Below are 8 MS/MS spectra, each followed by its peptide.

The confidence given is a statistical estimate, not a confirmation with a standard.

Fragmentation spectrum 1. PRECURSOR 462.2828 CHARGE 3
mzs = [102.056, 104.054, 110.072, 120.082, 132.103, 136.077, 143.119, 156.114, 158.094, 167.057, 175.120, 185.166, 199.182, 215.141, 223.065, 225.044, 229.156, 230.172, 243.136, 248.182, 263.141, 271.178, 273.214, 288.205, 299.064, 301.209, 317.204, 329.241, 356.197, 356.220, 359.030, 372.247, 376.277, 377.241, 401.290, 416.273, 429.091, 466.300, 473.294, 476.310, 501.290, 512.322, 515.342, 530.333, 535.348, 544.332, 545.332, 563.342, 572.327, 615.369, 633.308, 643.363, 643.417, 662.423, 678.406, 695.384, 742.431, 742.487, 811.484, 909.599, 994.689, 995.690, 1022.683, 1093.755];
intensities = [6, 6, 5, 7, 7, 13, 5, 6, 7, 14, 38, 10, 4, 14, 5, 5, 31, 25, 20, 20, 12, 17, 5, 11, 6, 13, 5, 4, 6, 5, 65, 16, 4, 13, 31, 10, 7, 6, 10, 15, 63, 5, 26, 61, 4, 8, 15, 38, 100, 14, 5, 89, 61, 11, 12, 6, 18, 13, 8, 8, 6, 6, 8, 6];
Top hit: [+229.1629]-AAEAAVIEILR, probability 99%
Formula: C59[13C]4H110N15[15N]O18 | Calculated monoisotopic mass: 1383.8289 Da | Matched intensity: 59% | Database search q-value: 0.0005
Identified fragments:
| m/z | ion |
|---|---|
| 175.120 | y1 +R |
| 288.205 | y2 +L |
| 401.290 | y3 +I |
| 530.333 | y4 +E |
| 643.417 | y5 +I |
| 742.487 | y6 +V |
| 301.209 | b1 +[+229.1629]-A |
| 372.247 | b2 +A |
| 501.290 | b3 +E |
| 572.327 | b4 +A |
| 643.363 | b5 +A |
| 742.431 | b6 +V |
| 158.094 | y1-NH3 |
| 271.178 | y2-NH3 |
| 512.322 | y4-H2O |
| 273.214 | a1 |
| 473.294 | a3 |
| 544.332 | a4 |
| 615.369 | a5 |
| 215.141 | internal IE-CO |
| 243.136 | internal IE |
| 356.220 | internal IEI |
| 102.056 | Imm-E |
| 230.172 | whole tag |

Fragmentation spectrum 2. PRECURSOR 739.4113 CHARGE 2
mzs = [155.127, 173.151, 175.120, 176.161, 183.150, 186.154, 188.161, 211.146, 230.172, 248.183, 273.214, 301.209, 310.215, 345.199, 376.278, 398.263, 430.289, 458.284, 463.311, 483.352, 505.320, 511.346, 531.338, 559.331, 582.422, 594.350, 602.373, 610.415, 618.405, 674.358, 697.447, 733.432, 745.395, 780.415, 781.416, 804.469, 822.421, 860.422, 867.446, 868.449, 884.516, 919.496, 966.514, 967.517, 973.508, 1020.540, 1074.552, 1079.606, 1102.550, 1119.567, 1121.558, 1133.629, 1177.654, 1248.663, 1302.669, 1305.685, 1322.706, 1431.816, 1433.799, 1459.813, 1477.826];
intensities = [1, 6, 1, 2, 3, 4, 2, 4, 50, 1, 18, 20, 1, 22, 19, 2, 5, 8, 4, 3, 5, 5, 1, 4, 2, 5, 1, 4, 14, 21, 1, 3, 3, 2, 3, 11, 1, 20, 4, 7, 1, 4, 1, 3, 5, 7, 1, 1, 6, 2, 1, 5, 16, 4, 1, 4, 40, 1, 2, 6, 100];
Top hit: [+229.1629]-DLTDADLEK[+229.1629], probability 99%
Formula: C58[13C]8H110N12[15N]2O23 | Calculated monoisotopic mass: 1476.8077 Da | Matched intensity: 62% | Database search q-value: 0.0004
Identified fragments:
| m/z | ion |
|---|---|
| 376.278 | y1 +K[+229.1629] |
| 505.320 | y2 +E |
| 618.405 | y3 +L |
| 733.432 | y4 +D |
| 804.469 | y5 +A |
| 919.496 | y6 +D |
| 1020.540 | y7 +T |
| 1133.629 | y8 +L |
| 345.199 | b1 +[+229.1629]-D |
| 458.284 | b2 +L |
| 559.331 | b3 +T |
| 674.358 | b4 +D |
| 745.395 | b5 +A |
| 860.422 | b6 +D |
| 973.508 | b7 +L |
| 1102.550 | b8 +E |
| 430.289 | a2 |
| 531.338 | a3 |
| 1074.552 | a8 |
| 1477.826 | parent |
| 230.172 | whole tag |

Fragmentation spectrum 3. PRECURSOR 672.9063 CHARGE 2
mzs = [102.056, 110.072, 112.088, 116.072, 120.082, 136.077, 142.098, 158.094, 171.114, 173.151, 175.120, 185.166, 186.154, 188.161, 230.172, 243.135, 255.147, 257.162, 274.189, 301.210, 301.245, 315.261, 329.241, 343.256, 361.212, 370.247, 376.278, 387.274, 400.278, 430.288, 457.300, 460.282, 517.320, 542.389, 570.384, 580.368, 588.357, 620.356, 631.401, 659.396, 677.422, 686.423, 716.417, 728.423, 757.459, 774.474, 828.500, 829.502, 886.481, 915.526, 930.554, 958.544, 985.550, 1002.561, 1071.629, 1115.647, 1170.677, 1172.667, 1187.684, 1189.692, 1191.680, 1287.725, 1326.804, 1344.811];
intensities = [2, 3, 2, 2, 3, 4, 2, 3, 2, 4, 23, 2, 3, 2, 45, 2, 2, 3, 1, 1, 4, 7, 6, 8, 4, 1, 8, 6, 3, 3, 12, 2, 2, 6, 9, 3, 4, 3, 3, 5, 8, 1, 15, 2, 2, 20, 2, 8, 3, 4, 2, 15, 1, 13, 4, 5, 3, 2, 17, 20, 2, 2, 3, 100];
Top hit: [+229.1629]-LSSAAGLELVR, probability 99%
Formula: C56[13C]4H106N15[15N]O18 | Calculated monoisotopic mass: 1343.7976 Da | Matched intensity: 62% | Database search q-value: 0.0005
Identified fragments:
| m/z | ion |
|---|---|
| 175.120 | y1 +R |
| 274.189 | y2 +V |
| 387.274 | y3 +L |
| 686.423 | y6 +GLE |
| 757.459 | y7 +A |
| 828.500 | y8 +A |
| 915.526 | y9 +S |
| 1002.561 | y10 +S |
| 343.256 | b1 +[+229.1629]-L |
| 430.288 | b2 +S |
| 517.320 | b3 +S |
| 588.357 | b4 +A |
| 659.396 | b5 +A |
| 716.417 | b6 +G |
| 829.502 | b7 +L |
| 958.544 | b8 +E |
| 1071.629 | b9 +L |
| 158.094 | y1-NH3 |
| 257.162 | y2-NH3 |
| 370.247 | y3-NH3 |
| 315.261 | a1 |
| 631.401 | a5 |
| 930.554 | a8 |
| 1344.811 | parent |
| 102.056 | Imm-E |
| 112.088 | Imm-R-NH3 |
| 230.172 | whole tag |

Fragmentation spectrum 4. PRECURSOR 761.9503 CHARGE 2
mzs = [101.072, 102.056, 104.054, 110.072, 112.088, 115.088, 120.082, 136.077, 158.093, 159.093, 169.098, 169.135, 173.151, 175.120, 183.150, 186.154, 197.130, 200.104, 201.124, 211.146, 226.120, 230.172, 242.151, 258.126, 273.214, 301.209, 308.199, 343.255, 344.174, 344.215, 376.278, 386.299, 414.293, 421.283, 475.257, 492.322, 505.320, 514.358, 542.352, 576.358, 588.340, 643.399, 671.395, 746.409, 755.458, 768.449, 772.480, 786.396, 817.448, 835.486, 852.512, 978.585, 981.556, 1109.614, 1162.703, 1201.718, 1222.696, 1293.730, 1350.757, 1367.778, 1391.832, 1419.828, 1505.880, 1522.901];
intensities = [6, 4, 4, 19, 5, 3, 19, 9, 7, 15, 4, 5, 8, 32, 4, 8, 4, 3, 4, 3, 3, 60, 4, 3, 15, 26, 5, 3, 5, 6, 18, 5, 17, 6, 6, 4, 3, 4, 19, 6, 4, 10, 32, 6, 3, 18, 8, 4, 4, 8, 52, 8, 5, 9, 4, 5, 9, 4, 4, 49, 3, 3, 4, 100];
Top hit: [+229.1629]-ALQEPPLLAWR, probability 99%
Formula: C69[13C]4H116N17[15N]O17 | Calculated monoisotopic mass: 1521.8870 Da | Matched intensity: 66% | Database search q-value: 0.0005
Identified fragments:
| m/z | ion |
|---|---|
| 175.120 | y1 +R |
| 755.458 | y6 |
| 852.512 | y7 +P |
| 981.556 | y8 +E |
| 1109.614 | y9 +Q |
| 1222.696 | y10 +L |
| 301.209 | b1 +[+229.1629]-A |
| 414.293 | b2 +L |
| 542.352 | b3 +Q |
| 671.395 | b4 +E |
| 768.449 | b5 +P |
| 978.585 | b7 +PL |
| 1162.703 | b9 +LA |
| 158.093 | y1-NH3 |
| 344.174 | y2-NH3 |
| 835.486 | y7-NH3 |
| 273.214 | a1 |
| 386.299 | a2 |
| 514.358 | a3 |
| 643.399 | a4 |
| 1522.901 | parent |
| 308.199 | internal PPL |
| 421.283 | internal PPLL |
| 492.322 | internal PPLLA |
| 101.072 | Imm-Q |
| 102.056 | Imm-E |
| 112.088 | Imm-R-NH3 |
| 159.093 | Imm-W |
| 230.172 | whole tag |

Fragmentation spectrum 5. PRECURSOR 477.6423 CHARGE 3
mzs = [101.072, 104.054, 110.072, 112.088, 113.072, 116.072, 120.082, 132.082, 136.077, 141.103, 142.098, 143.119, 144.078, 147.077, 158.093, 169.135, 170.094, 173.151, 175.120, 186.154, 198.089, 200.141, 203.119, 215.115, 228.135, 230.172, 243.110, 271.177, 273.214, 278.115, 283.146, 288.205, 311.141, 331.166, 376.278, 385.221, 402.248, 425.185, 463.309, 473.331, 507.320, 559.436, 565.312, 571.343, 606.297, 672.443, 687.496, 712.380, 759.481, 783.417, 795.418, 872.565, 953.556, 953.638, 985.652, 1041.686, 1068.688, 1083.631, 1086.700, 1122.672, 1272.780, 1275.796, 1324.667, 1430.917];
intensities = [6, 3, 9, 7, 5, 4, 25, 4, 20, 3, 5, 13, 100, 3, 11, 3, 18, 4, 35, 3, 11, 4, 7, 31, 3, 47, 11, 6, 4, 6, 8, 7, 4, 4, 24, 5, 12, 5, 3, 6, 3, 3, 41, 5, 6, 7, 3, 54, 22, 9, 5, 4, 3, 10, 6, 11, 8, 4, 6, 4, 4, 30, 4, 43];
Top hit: [+229.1629]-K[+229.1629]GDILTVAR, probability 90%
Formula: C58[13C]8H117N15[15N]2O17 | Calculated monoisotopic mass: 1429.9022 Da | Matched intensity: 26% | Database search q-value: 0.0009
Identified fragments:
| m/z | ion |
|---|---|
| 175.120 | y1 +R |
| 672.443 | y6 |
| 759.481 | b3 +[+229.1629]-K[+229.1629]GD |
| 872.565 | b4 +I |
| 985.652 | b5 +L |
| 1086.700 | b6 +T |
| 158.093 | y1-NH3 |
| 271.177 | y5-H2O++ |
| 1068.688 | b6-H2O |
| 559.436 | a1 |
| 1430.917 | parent |
| 112.088 | Imm-R-NH3 |
| 230.172 | whole tag |

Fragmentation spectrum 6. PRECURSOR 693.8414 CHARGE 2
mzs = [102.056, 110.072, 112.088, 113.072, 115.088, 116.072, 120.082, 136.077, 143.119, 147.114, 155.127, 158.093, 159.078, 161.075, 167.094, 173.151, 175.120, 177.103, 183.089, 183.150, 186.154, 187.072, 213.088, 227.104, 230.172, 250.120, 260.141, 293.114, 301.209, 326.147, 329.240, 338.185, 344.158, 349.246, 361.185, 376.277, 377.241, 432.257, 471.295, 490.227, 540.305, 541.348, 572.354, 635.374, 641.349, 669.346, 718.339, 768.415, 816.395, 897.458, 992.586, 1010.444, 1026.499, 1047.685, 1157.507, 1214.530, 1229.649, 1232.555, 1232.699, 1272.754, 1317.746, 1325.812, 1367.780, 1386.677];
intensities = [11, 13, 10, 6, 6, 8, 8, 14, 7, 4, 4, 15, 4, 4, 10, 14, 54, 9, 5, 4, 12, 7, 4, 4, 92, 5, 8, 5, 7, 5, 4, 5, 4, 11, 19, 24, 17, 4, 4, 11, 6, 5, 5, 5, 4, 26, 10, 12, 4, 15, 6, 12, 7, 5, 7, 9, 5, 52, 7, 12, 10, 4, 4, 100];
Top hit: [+229.1629]-FYEVEEGER, probability 99%
Formula: C59[13C]4H92N13[15N]O21 | Calculated monoisotopic mass: 1385.6666 Da | Matched intensity: 58% | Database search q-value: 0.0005
Identified fragments:
| m/z | ion |
|---|---|
| 175.120 | y1 +R |
| 361.185 | y3 +GE |
| 490.227 | y4 +E |
| 718.339 | y6 +VE |
| 1010.444 | y8 +YE |
| 377.241 | b1 +[+229.1629]-F |
| 540.305 | b2 +Y |
| 669.346 | b3 +E |
| 768.415 | b4 +V |
| 897.458 | b5 +E |
| 1026.499 | b6 +E |
| 158.093 | y1-NH3 |
| 344.158 | y3-NH3 |
| 349.246 | a1 |
| 641.349 | a3 |
| 1386.677 | parent |
| 102.056 | Imm-E |
| 112.088 | Imm-R-NH3 |
| 120.082 | Imm-F |
| 136.077 | Imm-Y |
| 230.172 | whole tag |

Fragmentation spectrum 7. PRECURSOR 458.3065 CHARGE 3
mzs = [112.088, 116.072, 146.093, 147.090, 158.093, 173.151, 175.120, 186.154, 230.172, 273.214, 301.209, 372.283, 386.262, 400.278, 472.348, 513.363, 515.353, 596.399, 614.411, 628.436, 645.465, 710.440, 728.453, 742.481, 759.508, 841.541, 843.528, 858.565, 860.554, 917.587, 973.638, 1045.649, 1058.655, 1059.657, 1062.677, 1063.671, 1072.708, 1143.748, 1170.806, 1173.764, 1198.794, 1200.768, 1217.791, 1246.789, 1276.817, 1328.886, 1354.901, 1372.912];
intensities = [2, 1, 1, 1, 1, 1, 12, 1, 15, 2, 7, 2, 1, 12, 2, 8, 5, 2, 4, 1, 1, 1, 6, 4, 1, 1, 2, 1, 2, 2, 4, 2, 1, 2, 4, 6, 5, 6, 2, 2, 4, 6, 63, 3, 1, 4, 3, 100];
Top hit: [+229.1629]-AVLTNIK[+229.1629]R, probability 99%
Formula: C56[13C]8H115N15[15N]2O15 | Calculated monoisotopic mass: 1371.8968 Da | Matched intensity: 64% | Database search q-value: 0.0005
Identified fragments:
| m/z | ion |
|---|---|
| 175.120 | y1 +R |
| 645.465 | y3 +IK[+229.1629] |
| 759.508 | y4 +N |
| 860.554 | y5 +T |
| 973.638 | y6 +L |
| 1072.708 | y7 +V |
| 301.209 | b1 +[+229.1629]-A |
| 400.278 | b2 +V |
| 513.363 | b3 +L |
| 614.411 | b4 +T |
| 728.453 | b5 +N |
| 841.541 | b6 +I |
| 1198.794 | b7 +K[+229.1629] |
| 158.093 | y1-NH3 |
| 515.353 | y2-NH3 |
| 628.436 | y3-NH3 |
| 742.481 | y4-NH3 |
| 843.528 | y5-NH3 |
| 596.399 | b4-H2O |
| 710.440 | b5-H2O |
| 273.214 | a1 |
| 372.283 | a2 |
| 1170.806 | a7 |
| 1372.912 | parent |
| 112.088 | Imm-R-NH3 |
| 230.172 | whole tag |

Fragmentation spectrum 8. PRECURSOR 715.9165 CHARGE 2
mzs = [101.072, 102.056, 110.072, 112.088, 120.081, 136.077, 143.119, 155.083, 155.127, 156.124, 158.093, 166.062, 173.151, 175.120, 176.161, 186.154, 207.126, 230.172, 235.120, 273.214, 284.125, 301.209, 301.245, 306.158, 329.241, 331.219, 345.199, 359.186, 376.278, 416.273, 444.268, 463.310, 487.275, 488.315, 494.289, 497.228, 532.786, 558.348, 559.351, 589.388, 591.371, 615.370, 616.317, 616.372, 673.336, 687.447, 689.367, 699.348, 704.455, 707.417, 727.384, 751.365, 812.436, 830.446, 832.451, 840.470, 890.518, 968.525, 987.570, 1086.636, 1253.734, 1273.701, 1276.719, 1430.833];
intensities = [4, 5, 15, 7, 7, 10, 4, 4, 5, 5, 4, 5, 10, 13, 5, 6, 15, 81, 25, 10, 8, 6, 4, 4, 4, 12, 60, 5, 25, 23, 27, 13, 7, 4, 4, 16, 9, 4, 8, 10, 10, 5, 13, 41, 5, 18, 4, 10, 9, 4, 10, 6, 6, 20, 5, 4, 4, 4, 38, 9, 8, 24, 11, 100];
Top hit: [+229.1629]-DVPGEIQSK[+229.1629], probability 99%
Formula: C57[13C]8H109N13[15N]2O20 | Calculated monoisotopic mass: 1429.8182 Da | Matched intensity: 51% | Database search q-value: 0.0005
Identified fragments:
| m/z | ion |
|---|---|
| 376.278 | y1 +K[+229.1629] |
| 463.310 | y2 +S |
| 591.371 | y3 +Q |
| 704.455 | y4 +I |
| 890.518 | y6 +GE |
| 987.570 | y7 +P |
| 494.289 | y7++ |
| 1086.636 | y8 +V |
| 345.199 | b1 +[+229.1629]-D |
| 444.268 | b2 +V |
| 727.384 | b5 +PGE |
| 840.470 | b6 +I |
| 968.525 | b7 +Q |
| 416.273 | a2 |
| 1430.833 | parent |
| 284.125 | internal PGE |
| 101.072 | Imm-Q |
| 102.056 | Imm-E |
| 230.172 | whole tag |

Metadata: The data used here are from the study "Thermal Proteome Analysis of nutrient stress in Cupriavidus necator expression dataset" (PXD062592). The sample derives from Cupriavidus necator H16. Digestion protease: trypsin. Instrument: Q Exactive. Note that fragments of known charge are reported as if singly charged.